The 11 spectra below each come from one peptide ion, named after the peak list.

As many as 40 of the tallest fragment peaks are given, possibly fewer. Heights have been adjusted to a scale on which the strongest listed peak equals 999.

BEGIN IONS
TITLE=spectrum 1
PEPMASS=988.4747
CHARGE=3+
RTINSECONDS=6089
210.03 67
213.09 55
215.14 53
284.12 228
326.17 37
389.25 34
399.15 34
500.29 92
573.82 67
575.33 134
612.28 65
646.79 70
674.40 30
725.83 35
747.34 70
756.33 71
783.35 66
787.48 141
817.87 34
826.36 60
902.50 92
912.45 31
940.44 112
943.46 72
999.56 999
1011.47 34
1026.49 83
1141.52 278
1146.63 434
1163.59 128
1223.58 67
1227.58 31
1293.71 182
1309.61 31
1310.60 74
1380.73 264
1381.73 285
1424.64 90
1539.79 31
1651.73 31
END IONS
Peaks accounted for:
y3 +TLR	389.25
y4 +W	575.33
y5 +V	674.40
y6 +L	787.48
y7 +D	902.50
y8 +P	999.56
y8++	500.29
y9 +F	1146.63
y9++	573.82
y10 +F	1293.71
y11 +S	1380.73
b9	1026.49
b10 +D	1141.52
b12 +PA	1309.61
b13 +D	1424.64
b14++ +S	756.33
b12-NH3++	646.79
b14-H2O++	747.34
b15-NH3++	783.35
b16-H2O	1651.73
b16-H2O++	826.36
internal PD	213.09
internal TL	215.14
internal DPA	284.12
internal PDL	326.17
internal DPAD	399.15
b12 isotope	1310.60
y11 isotope	1381.73
Match: NSPDLDRVEDPADSASFFPDLVWTLR via the M+1 peak
Probability correct: 0.90
Calculated mass: 2961.4145 Da; Bonds covered: 14 of 25; From protein: Guanylate-binding protein 5 (GBP5, Q96PP8); Organism: Homo sapiens

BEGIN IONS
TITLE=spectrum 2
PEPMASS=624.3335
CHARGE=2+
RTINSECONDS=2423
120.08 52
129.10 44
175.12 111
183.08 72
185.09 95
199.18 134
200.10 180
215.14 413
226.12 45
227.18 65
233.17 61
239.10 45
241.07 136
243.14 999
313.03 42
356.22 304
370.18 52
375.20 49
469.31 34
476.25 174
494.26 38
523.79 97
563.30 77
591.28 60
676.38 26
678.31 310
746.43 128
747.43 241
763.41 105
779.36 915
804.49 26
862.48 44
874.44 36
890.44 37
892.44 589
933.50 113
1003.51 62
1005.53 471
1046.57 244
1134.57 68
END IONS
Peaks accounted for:
y1 +R	175.12
y3 +AE	375.20
y4 +T	476.25
y5 +D	591.28
y6 +S	678.31
y7 +T	779.36
y8 +I	892.44
y9 +I	1005.53
y10 +E	1134.57
b2 +IE	243.14
b3 +I	356.22
b4 +I	469.31
y9-H2O++	494.26
a2	215.14
internal II-CO	199.18
internal II	227.18
Match: IEIITSDTAER
Probability correct: 0.99
Calculated mass: 1246.6405 Da; Bonds covered: 9 of 10; From protein: Sorting nexin-31 (SNX31, Q8N9S9); Organism: Homo sapiens

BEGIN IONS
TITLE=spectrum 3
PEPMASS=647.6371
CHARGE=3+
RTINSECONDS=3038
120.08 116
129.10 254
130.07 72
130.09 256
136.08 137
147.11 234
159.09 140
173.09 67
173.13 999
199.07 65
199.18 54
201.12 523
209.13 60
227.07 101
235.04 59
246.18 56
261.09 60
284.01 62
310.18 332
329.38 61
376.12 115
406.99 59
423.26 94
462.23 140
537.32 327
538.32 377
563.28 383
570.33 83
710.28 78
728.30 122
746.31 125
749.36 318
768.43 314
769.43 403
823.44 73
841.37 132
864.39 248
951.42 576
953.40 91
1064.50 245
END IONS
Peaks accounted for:
y1 +K	147.11
y4 +NSN	462.23
y5 +T	563.28
y6 +W	749.36
y7 +D	864.39
y8 +S	951.42
y9 +L	1064.50
b2 +SI	201.12
y1-H2O	129.10
y1-NH3	130.09
b7-H2O	746.31
a2	173.13
internal ME	261.09
internal MED	376.12
immonium W	159.09
Match: SIMEDSTILSDWTNSNK
Probability correct: 0.99
Calculated mass: 1939.8833 Da; Bonds covered: 8 of 16; From protein: Baculoviral IAP repeat-containing protein 2 (BIRC2, Q13490); Organism: Homo sapiens

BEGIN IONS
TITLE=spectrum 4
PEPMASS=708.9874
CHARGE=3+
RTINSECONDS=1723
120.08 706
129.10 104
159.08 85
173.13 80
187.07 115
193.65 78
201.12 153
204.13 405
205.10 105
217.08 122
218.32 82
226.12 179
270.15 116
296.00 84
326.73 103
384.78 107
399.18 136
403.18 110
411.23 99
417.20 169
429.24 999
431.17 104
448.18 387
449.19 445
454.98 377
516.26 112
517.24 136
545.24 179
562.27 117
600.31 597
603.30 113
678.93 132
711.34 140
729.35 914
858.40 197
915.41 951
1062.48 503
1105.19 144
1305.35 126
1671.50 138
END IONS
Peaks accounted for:
y2 +GK	204.13
y4 +PQ	429.24
y6 +GN	600.31
y7 +E	729.35
y8 +E	858.40
y9 +G	915.41
b2 +LS	201.12
b4 +SE	417.20
b5 +V	516.26
b6 +S	603.30
b12	1062.48
y1-H2O	129.10
y4-H2O	411.23
y7-H2O	711.34
b3-H2O	270.15
b4-H2O	399.18
a2	173.13
internal GE-CO	159.08
internal GE	187.07
internal FG	205.10
internal SE	217.08
internal PQ	226.12
internal SSEV	403.18
internal NFGE	448.18
immonium F	120.08
Match: LSSEVSGSGSGNFGEEGNPQGK via the M+1 peak
Probability correct: 0.90
Calculated mass: 2122.9403 Da; Bonds covered: 11 of 21; From protein: Insulin receptor substrate 4 (IRS4, O14654); Organism: Homo sapiens

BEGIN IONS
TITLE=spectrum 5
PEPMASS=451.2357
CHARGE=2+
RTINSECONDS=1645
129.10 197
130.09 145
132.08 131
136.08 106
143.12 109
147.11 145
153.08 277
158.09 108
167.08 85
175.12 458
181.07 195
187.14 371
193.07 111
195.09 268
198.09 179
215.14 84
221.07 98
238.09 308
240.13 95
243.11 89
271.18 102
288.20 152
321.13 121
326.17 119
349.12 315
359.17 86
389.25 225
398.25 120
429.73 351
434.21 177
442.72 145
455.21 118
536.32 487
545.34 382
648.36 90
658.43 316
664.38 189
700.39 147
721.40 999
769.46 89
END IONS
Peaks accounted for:
y1 +R	175.12
y2 +L	288.20
y3 +T	389.25
y4 +F	536.32
y5 +Q	664.38
y6 +G	721.40
b1 +[Carbamyl]-H	181.07
b2 +G	238.09
y1-NH3	158.09
y2-NH3	271.18
b3-NH3	349.12
a1	153.08
parent-NH3++	442.72
internal TL-CO	187.14
internal TL	215.14
Match: [Carbamyl]-HGQFTLR
Probability correct: 0.99
Calculated mass: 900.4566 Da; Bonds covered: 6 of 6; From protein: Signal recognition particle subunit SRP54 (SRP54, P61011); Organism: Homo sapiens

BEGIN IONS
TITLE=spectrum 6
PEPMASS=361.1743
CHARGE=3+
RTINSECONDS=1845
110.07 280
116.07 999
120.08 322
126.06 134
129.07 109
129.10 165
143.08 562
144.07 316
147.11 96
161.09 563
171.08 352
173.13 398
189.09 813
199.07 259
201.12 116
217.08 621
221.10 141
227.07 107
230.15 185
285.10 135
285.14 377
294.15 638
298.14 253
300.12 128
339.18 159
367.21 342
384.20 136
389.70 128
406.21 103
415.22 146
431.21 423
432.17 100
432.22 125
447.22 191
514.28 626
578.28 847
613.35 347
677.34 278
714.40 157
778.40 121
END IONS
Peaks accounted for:
y1 +K	147.11
y2 +M[Oxidation]	294.15
y3 +H	431.21
y4 +F	578.28
y5 +V	677.34
y5++	339.18
y6 +T	778.40
y6++	389.70
y7++ +D	447.22
b2 +ST	189.09
y1-H2O	129.10
y2-CH4SO	230.15
y3-CH4SO	367.21
y4-CH4SO	514.28
y5-CH4SO	613.35
y6-CH4SO	714.40
y7-CH4SO++	415.22
b2-H2O	171.08
a2	161.09
internal TV-CO	173.13
internal TD-H2O	199.07
internal TV	201.12
internal TD	217.08
internal HM[Oxidation]	285.10
internal FH	285.14
internal VFH	384.20
internal FHM[Oxidation]	432.17
immonium H	110.07
immonium F	120.08
Match: STDTVFHM[Oxidation]K
Probability correct: 0.99
Calculated mass: 1080.4910 Da; Bonds covered: 7 of 8; From protein: Ubiquitin domain-containing protein 2 (UBTD2, Q8WUN7); Organism: Homo sapiens

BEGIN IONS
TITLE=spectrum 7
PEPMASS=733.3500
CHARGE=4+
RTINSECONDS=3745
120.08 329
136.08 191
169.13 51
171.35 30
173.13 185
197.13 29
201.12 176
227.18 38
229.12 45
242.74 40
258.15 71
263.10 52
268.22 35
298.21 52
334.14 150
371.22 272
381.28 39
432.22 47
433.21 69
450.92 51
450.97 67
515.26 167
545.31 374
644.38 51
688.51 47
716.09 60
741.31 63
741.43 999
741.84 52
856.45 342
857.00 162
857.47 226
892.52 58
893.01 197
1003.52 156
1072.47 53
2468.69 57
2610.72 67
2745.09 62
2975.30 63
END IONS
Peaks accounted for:
y3 +QER	432.22
y4 +I	545.31
y6 +PV	741.43
y6++	371.22
y7 +D	856.45
y8 +F	1003.52
b2 +TV	201.12
b3 +G	258.15
b11-H2O	1072.47
a2	173.13
internal PV-CO	169.13
internal PV	197.13
internal EV	229.12
internal FD	263.10
internal FAD	334.14
internal VFAD	433.21
immonium F	120.08
immonium Y	136.08
Match: TVGMVAGDEETYEVFADLFDPVIQER
Probability correct: 0.90
Calculated mass: 2929.3692 Da; Bonds covered: 7 of 25; From protein: Creatine kinase U-type, mitochondrial (CKMT1A, P12532); Organism: Homo sapiens

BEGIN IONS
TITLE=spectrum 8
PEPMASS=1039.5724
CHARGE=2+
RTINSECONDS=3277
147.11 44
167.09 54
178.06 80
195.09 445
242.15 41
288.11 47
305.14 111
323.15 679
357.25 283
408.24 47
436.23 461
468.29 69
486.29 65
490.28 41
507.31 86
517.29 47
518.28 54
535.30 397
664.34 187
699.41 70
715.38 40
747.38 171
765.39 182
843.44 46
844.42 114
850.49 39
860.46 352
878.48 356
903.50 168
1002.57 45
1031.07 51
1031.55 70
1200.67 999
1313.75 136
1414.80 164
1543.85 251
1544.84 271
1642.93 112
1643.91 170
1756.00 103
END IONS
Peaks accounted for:
y1 +K	147.11
y3 +PL	357.25
y4 +E	486.29
y6 +NV	699.41
y8 +GF	903.50
y9 +V	1002.57
y11 +PT	1200.67
y12 +L	1313.75
y13 +T	1414.80
y14 +E	1543.85
y16 +LV	1756.00
b2 +GH	195.09
b3 +Q	323.15
b4 +L	436.23
b5 +V	535.30
b6 +E	664.34
b7 +T	765.39
b8 +L	878.48
y4-H2O	468.29
b3-H2O	305.14
b5-H2O	517.29
b5-NH3	518.28
b8-H2O	860.46
a2	167.09
a4	408.24
a5	507.31
a8	850.49
internal QL	242.15
y14 isotope	1544.84
Match: GHQLVETLPTVGFNVEPLK
Probability correct: 0.99
Calculated mass: 2077.1208 Da; Bonds covered: 13 of 18; From protein: ADP-ribosylation factor-like protein 11 (ARL11, Q969Q4); Organism: Homo sapiens

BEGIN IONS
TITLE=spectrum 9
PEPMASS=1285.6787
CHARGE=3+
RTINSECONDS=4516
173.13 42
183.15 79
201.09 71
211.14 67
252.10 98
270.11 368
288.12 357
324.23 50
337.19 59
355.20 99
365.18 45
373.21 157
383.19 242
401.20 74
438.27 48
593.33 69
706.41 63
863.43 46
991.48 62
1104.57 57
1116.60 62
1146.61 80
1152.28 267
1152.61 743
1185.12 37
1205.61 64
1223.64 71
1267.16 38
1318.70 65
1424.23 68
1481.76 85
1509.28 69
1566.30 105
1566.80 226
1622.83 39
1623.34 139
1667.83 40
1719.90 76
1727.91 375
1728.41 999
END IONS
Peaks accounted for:
y7	863.43
y8 +Q	991.48
y9 +L	1104.57
y10 +T	1205.61
y11 +L	1318.70
y12 +Y	1481.76
y14 +AD	1667.83
y19++	1116.60
y20++ +H	1185.12
y24++	1424.23
y26++ +GL	1509.28
y27++ +N	1566.30
y28++ +I	1622.83
y30++ +PI	1727.91
b2 +EA	201.09
b3 +S	288.12
b4 +I	401.20
b3-H2O	270.11
b4-H2O	383.19
b6-H2O	593.33
b7-H2O	706.41
a4	373.21
internal IP-CO	183.15
internal IP	211.14
internal IPI	324.23
internal PIIN	438.27
y27++ isotope	1566.80
y28++ isotope	1623.34
y30++ isotope	1728.41
Match: EASIPIINGLSDLYHPIQILADYLTLQEHYSSLK
Probability correct: 0.90
Calculated mass: 3854.0142 Da; Bonds covered: 16 of 33; From protein: Ornithine transcarbamylase, mitochondrial (OTC, P00480); Organism: Homo sapiens

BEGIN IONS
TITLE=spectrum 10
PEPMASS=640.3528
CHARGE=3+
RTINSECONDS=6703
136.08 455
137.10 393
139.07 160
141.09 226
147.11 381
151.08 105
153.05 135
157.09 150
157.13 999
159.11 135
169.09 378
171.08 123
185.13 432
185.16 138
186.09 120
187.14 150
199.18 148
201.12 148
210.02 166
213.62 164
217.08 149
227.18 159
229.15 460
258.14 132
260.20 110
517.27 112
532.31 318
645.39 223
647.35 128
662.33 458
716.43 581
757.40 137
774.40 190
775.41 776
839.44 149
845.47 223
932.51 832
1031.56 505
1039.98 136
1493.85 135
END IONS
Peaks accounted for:
y1 +K	147.11
y2 +L	260.20
y5 +SNA	532.31
y6 +L	645.39
y7 +A	716.43
y8 +E	845.47
y9 +S	932.51
y10 +V	1031.56
b2 +AI	185.13
b8	775.41
y5-NH3++	258.14
b8-H2O	757.40
a2	157.13
internal NA	186.09
internal IS	201.12
internal SE	217.08
Match: AISGLAN[Deamidated]FLVSEALSNALK
Probability correct: 0.98
Calculated mass: 1918.0411 Da; Bonds covered: 10 of 18; From protein: A-kinase anchor protein 11 (AKAP11, Q9UKA4); Organism: Homo sapiens

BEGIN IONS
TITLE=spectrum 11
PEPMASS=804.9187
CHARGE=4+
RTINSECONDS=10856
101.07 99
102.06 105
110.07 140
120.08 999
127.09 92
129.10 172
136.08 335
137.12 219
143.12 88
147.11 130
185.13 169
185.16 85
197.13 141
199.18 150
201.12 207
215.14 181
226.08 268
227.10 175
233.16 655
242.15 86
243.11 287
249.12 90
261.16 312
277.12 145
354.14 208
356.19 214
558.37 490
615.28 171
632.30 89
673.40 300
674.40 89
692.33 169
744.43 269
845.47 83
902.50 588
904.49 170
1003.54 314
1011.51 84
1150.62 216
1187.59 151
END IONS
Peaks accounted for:
y1 +K	147.11
y5	558.37
y6 +D	673.40
y7 +A	744.43
y8 +T	845.47
y9 +G	902.50
y10 +T	1003.54
y11 +F	1150.62
b2 +LF	261.16
b5 +ENQ	632.30
y1-H2O	129.10
b5-NH3	615.28
a2	233.16
internal IA	185.13
internal SI	201.12
internal PE	227.10
internal QL	242.15
internal NQ	243.11
internal FT	249.12
internal FE	277.12
internal NQL	356.19
immonium Q	101.07
immonium E	102.06
immonium H	110.07
immonium F	120.08
Match: LFENQLVGPESIAHIGDVM[Oxidation]FTGTADGRVVK
Probability correct: 0.90
Calculated mass: 3215.6285 Da; Bonds covered: 10 of 29; From protein: Adipocyte plasma membrane-associated protein (APMAP, Q9HDC9); Organism: Homo sapiens

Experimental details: The sample analysed here came from Homo sapiens. Protein cleavage by trypsin. The fragmentation method was HCD.